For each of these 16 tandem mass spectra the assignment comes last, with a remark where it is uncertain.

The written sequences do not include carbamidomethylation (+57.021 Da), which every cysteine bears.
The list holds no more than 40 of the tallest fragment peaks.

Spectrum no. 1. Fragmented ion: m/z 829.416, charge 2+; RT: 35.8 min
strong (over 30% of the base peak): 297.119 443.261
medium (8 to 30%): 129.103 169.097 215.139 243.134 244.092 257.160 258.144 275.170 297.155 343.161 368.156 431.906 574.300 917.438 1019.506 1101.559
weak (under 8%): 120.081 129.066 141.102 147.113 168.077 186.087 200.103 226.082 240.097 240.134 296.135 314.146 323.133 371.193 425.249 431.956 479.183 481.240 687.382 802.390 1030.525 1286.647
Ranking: {"LEQGQAIDDLMPAQK as its M+1 isotope": "90%"}
Fragment ions: 443.261 -> y4; 297.155 -> internal PAQ; 1101.559 -> y10; 258.144 -> y2-17; 215.139 -> a2; 243.134 -> b2; 917.438 -> y8; 129.103 -> y1-18; 169.097 -> internal PA; 574.300 -> y5; 275.170 -> y2; 257.160 -> y2-18; 186.087 -> internal QG; 371.193 -> b3; 425.249 -> y4-18; 314.146 -> internal QGQ; 687.382 -> y6; 1286.647 -> y12; 1030.525 -> y9; 147.113 -> y1; 141.102 -> internal PA-28; 200.103 -> internal QA

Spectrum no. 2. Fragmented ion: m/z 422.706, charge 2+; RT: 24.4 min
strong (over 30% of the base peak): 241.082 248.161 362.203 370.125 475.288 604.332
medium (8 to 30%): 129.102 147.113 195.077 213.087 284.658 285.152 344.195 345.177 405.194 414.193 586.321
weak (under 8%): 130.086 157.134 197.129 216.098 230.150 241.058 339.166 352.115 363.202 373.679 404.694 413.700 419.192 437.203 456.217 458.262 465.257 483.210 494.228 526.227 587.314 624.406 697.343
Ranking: {"[-17.0265]-QEELNTK": "99%"}
Fragment ions: 362.203 -> y3; 241.082 -> b2; 604.332 -> y5; 248.161 -> y2; 475.288 -> y4; 370.125 -> b3; 345.177 -> y3-17; 586.321 -> y5-18; 213.087 -> a2; 147.113 -> y1; 129.102 -> y1-18; 414.193 -> prec-17^2+; 344.195 -> y3-18; 352.115 -> b3-18; 230.150 -> y2-18; 413.700 -> prec-18^2+; 458.262 -> y4-17; 483.210 -> b4; 130.086 -> y1-17; 216.098 -> internal NT

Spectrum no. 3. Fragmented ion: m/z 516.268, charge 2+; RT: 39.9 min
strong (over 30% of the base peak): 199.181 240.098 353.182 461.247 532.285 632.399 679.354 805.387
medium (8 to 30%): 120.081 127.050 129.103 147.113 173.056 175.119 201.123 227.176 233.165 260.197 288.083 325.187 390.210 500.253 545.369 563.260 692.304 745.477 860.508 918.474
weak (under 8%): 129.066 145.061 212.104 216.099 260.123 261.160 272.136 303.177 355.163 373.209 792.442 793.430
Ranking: {"[-17.0265]-QQLFAATNR": "99%"}
Fragment ions: 532.285 -> y5; 353.182 -> b3; 461.247 -> y4; 679.354 -> y6; 240.098 -> b2; 120.081 -> immonium F; 390.210 -> y3; 325.187 -> a3; 500.253 -> b4; 175.119 -> y1; 233.165 -> internal LF-28; 792.442 -> y7; 212.104 -> a2; 261.160 -> internal LF; 216.099 -> internal TN; 272.136 -> y2-17

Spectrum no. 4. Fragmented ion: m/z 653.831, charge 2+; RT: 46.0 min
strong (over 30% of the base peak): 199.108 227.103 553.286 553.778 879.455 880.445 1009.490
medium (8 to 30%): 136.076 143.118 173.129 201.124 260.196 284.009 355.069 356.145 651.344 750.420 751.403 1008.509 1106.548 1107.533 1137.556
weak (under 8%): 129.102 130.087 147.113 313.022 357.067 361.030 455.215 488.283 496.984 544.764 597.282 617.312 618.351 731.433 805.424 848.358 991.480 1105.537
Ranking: {"ISPEEVYNN[+0.9840]LK": "55%", "ISPEEVYN[+0.9840]NLK": "45%"}
The fragments leave the site open.
Fragment ions (best match): 553.778 -> y9^2+; 880.445 -> y7; 227.103 -> internal PE; 199.108 -> internal PE-28; 1009.490 -> y8; 356.145 -> internal PEE; 1106.548 -> y9; 173.129 -> a2; 751.403 -> y6; 201.124 -> b2; 260.196 -> y2; 136.076 -> immonium Y; 147.113 -> y1; 455.215 -> internal PEEV; 544.764 -> y9-18^2+; 991.480 -> y8-18; 129.102 -> y1-18; 597.282 -> y10^2+; 130.087 -> y1-17

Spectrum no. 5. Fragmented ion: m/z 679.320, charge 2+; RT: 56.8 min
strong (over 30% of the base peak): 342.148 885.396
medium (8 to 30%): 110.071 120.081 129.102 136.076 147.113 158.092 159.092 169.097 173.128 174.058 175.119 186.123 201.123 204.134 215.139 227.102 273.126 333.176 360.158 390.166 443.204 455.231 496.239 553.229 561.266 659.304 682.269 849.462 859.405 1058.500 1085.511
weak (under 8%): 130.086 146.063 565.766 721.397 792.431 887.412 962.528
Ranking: {"[+42.0106]-MVSIPEYYEGK": "99%"}
Fragment ions: 885.396 -> y7; 342.148 -> b3-18; 129.102 -> y1-18; 273.126 -> b2; 136.076 -> immonium Y; 173.128 -> internal SI-28; 227.102 -> internal PE; 174.058 -> b1; 390.166 -> internal PEY; 360.158 -> b3; 659.304 -> y5; 682.269 -> internal PEYYE; 496.239 -> y4; 204.134 -> y2; 147.113 -> y1; 201.123 -> internal SI; 443.204 -> y7^2+; 1085.511 -> y9; 455.231 -> b4-18; 186.123 -> y2-18; 333.176 -> y3; 553.229 -> internal PEYY; 146.063 -> a1; 130.086 -> y1-17

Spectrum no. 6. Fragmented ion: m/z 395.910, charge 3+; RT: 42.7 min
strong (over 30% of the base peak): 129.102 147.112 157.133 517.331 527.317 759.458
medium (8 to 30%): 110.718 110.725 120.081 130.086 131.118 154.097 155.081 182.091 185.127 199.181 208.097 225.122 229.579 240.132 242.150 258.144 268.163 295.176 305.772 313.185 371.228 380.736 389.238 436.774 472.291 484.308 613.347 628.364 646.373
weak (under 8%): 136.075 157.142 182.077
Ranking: {"IQAILEKLEK as its M+1 isotope": "90%"}
Fragment ions: 759.458 -> y6; 157.133 -> internal AI-28; 129.102 -> y1-18; 517.331 -> y4; 527.317 -> y9-18^2+; 147.112 -> y1; 258.144 -> y2-18; 130.086 -> y1-17; 646.373 -> y5; 313.185 -> b3; 389.238 -> y3; 185.127 -> internal AI; 484.308 -> internal ILEK; 295.176 -> b3-18; 225.122 -> b2-17; 472.291 -> y8^2+; 371.228 -> y3-18; 242.150 -> b2; 628.364 -> y5-18; 436.774 -> y7^2+

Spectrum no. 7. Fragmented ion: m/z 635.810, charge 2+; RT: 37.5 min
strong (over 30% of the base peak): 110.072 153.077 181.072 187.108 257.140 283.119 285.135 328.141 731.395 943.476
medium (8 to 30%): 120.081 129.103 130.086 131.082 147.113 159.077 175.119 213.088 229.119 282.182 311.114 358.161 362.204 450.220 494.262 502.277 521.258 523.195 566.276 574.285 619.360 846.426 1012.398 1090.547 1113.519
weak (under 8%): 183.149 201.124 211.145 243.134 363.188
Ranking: {"[+43.0058]-HFPDPLASSEK": "99%"}
Fragment ions: 181.072 -> b1; 731.395 -> y7; 943.476 -> y9; 110.072 -> immonium H; 153.077 -> a1; 328.141 -> b2; 120.081 -> immonium F; 147.113 -> y1; 521.258 -> y5; 450.220 -> y4; 129.103 -> y1-18; 130.086 -> y1-17; 131.082 -> internal AS-28; 846.426 -> y8; 282.182 -> internal PLA; 159.077 -> internal AS; 1090.547 -> y10; 213.088 -> internal PD; 494.262 -> internal PDPLA; 211.145 -> internal PL; 183.149 -> internal PL-28; 363.188 -> y3

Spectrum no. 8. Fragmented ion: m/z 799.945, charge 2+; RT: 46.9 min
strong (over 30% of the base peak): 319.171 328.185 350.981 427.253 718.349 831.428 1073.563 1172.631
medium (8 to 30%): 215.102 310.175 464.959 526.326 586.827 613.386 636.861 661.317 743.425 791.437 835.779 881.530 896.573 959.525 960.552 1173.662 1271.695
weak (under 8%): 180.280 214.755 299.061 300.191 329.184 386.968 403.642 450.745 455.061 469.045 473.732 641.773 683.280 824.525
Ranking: {"[+42.0106]-ATLVVNKLGAGVDSGR": "99%"}
Fragment ions: 328.185 -> b3; 831.428 -> y9; 427.253 -> b4; 718.349 -> y8; 1172.631 -> y12; 1073.563 -> y11; 319.171 -> y3; 791.437 -> prec-17^2+; 310.175 -> b3-18; 1271.695 -> y13; 586.827 -> y12^2+; 959.525 -> y10; 881.530 -> b8; 661.317 -> y7; 215.102 -> b2; 526.326 -> b5; 743.425 -> y15^2+; 300.191 -> a3

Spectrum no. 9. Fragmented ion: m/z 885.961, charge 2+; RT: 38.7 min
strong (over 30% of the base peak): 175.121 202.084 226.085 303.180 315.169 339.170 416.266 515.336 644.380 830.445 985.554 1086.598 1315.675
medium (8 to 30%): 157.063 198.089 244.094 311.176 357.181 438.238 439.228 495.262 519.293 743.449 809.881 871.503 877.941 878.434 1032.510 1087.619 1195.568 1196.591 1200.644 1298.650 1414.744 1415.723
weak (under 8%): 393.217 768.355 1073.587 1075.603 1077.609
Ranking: {"[+42.0106]-SNLVDNTNQVEVLQR": "99%"}
Fragment ions: 226.085 -> b2-18; 1315.675 -> y11; 416.266 -> y3; 339.170 -> b3-18; 644.380 -> y5; 515.336 -> y4; 303.180 -> y2; 985.554 -> y8; 175.121 -> y1; 1086.598 -> y9; 743.449 -> y6; 1200.644 -> y10; 357.181 -> b3; 1414.744 -> y12; 244.094 -> b2; 1298.650 -> y11-17; 871.503 -> y7; 438.238 -> b4-18; 768.355 -> b7-18

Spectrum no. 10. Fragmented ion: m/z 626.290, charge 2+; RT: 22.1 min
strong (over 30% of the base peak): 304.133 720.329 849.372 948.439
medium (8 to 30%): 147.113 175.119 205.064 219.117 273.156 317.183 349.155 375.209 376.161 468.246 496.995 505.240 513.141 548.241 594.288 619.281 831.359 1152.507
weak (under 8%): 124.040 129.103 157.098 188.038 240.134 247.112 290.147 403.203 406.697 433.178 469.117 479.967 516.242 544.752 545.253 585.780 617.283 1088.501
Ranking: {"VGM[+15.9949]VETNSQDR": "99%"}
Fragment ions: 849.372 -> y7; 948.439 -> y8; 720.329 -> y6; 304.133 -> b3; 619.281 -> y5; 594.288 -> prec-64^2+; 505.240 -> y4; 205.064 -> internal GM[+15.9949]; 175.119 -> y1; 831.359 -> y7-18; 219.117 -> internal M[+15.9949]V-28; 548.241 -> y9^2+; 1152.507 -> y10; 375.209 -> a4; 468.246 -> b5-64; 433.178 -> internal GM[+15.9949]VE; 157.098 -> b2; 247.112 -> internal M[+15.9949]V; 516.242 -> y9-64^2+; 403.203 -> b4; 290.147 -> y2; 129.103 -> a2; 617.283 -> prec-18^2+; 240.134 -> b3-64; 1088.501 -> y10-64

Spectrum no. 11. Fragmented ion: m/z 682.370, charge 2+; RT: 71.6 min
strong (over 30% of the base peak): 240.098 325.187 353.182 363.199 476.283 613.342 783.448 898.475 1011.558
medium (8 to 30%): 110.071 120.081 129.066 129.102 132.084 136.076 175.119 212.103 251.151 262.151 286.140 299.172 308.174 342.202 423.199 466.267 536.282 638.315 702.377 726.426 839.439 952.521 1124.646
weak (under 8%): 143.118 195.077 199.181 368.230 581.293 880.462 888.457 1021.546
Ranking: {"[-17.0265]-QQILDGLHLTSR": "99%"}
Fragment ions: 898.475 -> y8; 353.182 -> b3; 783.448 -> y7; 240.098 -> b2; 613.342 -> y5; 325.187 -> a3; 1011.558 -> y9; 476.283 -> y4; 363.199 -> y3; 175.119 -> y1; 110.071 -> immonium H; 726.426 -> y6; 466.267 -> b4; 262.151 -> y2; 212.103 -> a2; 1124.646 -> y10; 286.140 -> internal LDG; 342.202 -> internal ILD; 251.151 -> internal LH; 638.315 -> b6; 308.174 -> internal GLH; 423.199 -> internal DGLH; 880.462 -> y8-18; 888.457 -> b8; 581.293 -> b5

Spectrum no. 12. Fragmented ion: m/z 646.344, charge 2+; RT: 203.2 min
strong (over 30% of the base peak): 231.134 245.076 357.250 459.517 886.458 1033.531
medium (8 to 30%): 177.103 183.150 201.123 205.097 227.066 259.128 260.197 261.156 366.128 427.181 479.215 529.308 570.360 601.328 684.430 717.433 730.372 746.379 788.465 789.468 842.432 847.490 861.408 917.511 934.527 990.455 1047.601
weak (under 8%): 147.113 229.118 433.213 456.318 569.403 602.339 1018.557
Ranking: {"EN[+0.9840]LSYDLVPLK": "99%"}
Fragment ions: 357.250 -> y3; 245.076 -> b2; 934.527 -> y8; 847.490 -> y7; 684.430 -> y6; 260.197 -> y2; 227.066 -> b2-18; 427.181 -> b4-18; 479.215 -> internal N[+0.9840]LSY; 1047.601 -> y9; 366.128 -> internal SYD; 147.113 -> y1; 569.403 -> y5; 456.318 -> y4

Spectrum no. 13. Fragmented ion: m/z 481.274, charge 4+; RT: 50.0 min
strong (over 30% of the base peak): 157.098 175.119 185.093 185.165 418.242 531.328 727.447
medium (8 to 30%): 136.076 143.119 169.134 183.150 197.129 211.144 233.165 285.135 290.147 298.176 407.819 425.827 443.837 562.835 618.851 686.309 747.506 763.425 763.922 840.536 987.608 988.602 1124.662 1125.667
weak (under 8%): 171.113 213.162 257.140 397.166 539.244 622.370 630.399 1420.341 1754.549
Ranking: {"SPLVAAMQHFLPVLKDR": "99%"}
Fragment ions: 727.447 -> y6; 531.328 -> y4; 175.119 -> y1; 157.098 -> a2; 185.165 -> internal LV-28; 185.093 -> b2; 418.242 -> y3; 1125.667 -> y9 iso1; 987.608 -> y8; 183.150 -> internal PL-28; 840.536 -> y7; 1124.662 -> y9; 298.176 -> b3; 285.135 -> internal HF; 290.147 -> y2; 211.144 -> internal PL; 763.425 -> y13^2+; 562.835 -> y9^2+; 197.129 -> internal PV; 169.134 -> internal PV-28; 143.119 -> internal VA-28; 397.166 -> internal MQH; 257.140 -> internal HF-28; 171.113 -> internal VA; 630.399 -> y5; 213.162 -> internal LV

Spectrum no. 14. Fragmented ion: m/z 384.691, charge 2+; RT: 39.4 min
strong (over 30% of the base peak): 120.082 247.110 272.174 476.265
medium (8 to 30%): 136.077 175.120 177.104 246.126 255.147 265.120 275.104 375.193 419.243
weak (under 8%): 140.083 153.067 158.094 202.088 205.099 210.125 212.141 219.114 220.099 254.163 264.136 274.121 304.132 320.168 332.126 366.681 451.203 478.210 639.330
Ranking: {"Q[+0.9840]YGFPR": "99%"}
Fragment ions: 476.265 -> y4; 272.174 -> y2; 120.082 -> immonium F; 136.077 -> immonium Y; 175.120 -> y1; 255.147 -> y2-17; 275.104 -> b2-18; 265.120 -> a2; 177.104 -> internal GF-28; 419.243 -> y3; 639.330 -> y5; 254.163 -> y2-18; 158.094 -> y1-17; 205.099 -> internal GF; 332.126 -> b3-18; 320.168 -> y5^2+

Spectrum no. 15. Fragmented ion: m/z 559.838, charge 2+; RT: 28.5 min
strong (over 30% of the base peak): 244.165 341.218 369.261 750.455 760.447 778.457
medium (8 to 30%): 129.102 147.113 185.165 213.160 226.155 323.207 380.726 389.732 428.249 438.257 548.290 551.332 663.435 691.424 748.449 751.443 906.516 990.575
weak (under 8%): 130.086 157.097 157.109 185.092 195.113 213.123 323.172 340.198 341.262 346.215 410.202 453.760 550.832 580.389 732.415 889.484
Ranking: {"LVRPPQSPPK": "99%"}
Fragment ions: 341.218 -> y3; 778.457 -> b7; 369.261 -> b3; 244.165 -> y2; 760.447 -> b7-18; 691.424 -> b6; 185.165 -> a2; 226.155 -> y2-18; 323.207 -> y3-18; 389.732 -> b7^2+; 380.726 -> b7-18^2+; 428.249 -> y4; 129.102 -> y1-18; 906.516 -> y8; 438.257 -> b8^2+; 213.160 -> b2; 147.113 -> y1; 550.832 -> prec-18^2+; 341.262 -> a3; 195.113 -> internal PP; 889.484 -> y8-17; 410.202 -> internal PPQS; 346.215 -> b6^2+; 185.092 -> internal SP; 453.760 -> y8^2+; 130.086 -> y1-17; 157.097 -> internal SP-28; 323.172 -> internal PPQ

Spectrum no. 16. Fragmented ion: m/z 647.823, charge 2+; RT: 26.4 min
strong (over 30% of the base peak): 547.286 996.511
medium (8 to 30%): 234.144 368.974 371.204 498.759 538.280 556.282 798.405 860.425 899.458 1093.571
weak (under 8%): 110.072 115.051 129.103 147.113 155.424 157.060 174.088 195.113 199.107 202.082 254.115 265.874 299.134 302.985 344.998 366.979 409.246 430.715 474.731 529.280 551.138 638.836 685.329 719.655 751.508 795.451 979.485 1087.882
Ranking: {"NSPPTLEGQHSK": "99%"}
Fragment ions: 547.286 -> y10^2+; 996.511 -> y9; 556.282 -> y5; 498.759 -> y9^2+; 234.144 -> y2; 798.405 -> y7; 899.458 -> y8; 1093.571 -> y10; 371.204 -> y3; 685.329 -> y6; 174.088 -> a2; 979.485 -> y9-17; 299.134 -> b3; 195.113 -> internal PP; 202.082 -> b2; 409.246 -> internal PPTL; 129.103 -> y1-18; 199.107 -> internal PT; 110.072 -> immonium H; 147.113 -> y1

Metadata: Biological source: Homo sapiens. Protein digestion was performed with trypsin. Fragmentation technique: HCD.